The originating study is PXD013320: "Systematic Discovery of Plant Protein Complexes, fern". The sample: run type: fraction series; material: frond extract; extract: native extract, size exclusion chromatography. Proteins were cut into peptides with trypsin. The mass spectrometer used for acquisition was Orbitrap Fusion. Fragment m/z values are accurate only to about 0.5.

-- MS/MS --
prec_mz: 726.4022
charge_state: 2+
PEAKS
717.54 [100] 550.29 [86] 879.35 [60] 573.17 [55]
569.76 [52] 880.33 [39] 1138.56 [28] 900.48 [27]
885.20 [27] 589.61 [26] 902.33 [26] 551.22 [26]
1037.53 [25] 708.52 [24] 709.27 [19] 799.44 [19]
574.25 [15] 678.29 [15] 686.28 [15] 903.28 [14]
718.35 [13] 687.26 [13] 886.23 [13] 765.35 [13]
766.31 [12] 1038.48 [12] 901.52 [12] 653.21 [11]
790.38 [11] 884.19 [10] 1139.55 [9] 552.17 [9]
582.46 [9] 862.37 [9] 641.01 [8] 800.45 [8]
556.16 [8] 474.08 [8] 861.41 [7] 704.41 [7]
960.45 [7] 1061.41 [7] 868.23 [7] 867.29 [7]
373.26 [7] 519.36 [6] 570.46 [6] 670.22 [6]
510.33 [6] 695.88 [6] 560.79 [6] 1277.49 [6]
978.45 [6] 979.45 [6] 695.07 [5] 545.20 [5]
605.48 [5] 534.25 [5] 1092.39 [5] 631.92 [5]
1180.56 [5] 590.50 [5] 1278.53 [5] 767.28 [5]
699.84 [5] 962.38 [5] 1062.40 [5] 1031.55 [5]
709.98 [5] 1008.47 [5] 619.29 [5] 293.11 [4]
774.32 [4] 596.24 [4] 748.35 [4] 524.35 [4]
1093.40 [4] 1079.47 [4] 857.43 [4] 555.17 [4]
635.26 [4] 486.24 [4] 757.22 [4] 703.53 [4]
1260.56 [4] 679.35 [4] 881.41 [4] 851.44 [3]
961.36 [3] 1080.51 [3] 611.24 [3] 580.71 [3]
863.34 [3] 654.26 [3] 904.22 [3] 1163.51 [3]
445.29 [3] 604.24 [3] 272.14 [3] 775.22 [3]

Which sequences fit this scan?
{"GNAATHTLISLTPR": "confident"}

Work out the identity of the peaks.
y2+ 272.14
y3+ 373.26
y4+ 486.24
b6-H2O+ 534.25
b6+ 552.17
y10++ 569.76
y5+ 573.17
y5+ isotope 574.25
b7-H2O+ 635.26
b7+ 653.21
b7+ isotope 654.26
y6+ 686.28
p-H2O++ 717.54
b8-H2O+ 748.35
b8+ 766.31
b8+ isotope 767.28
y7+ 799.44
y7+ isotope 800.45
a9+ 851.44
b9-H2O+ 861.41
b9-NH3+ 862.37
b9-NH3+ isotope 863.34
b9+ 879.35
b9+ isotope 880.33
y8+ 900.48
y8+ isotope 901.52
y9+ 1037.53
y9+ isotope 1038.48
b11-H2O+ 1061.41
b11+ 1079.47
b11+ isotope 1080.51
y10+ 1138.56
y10+ isotope 1139.55
b12-NH3+ 1163.51
b12+ 1180.56
b13-NH3+ 1260.56

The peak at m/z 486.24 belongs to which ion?
The ion observed at m/z 486.24 is y4+. It represents the last 4 residues (LTPR), charge 1+.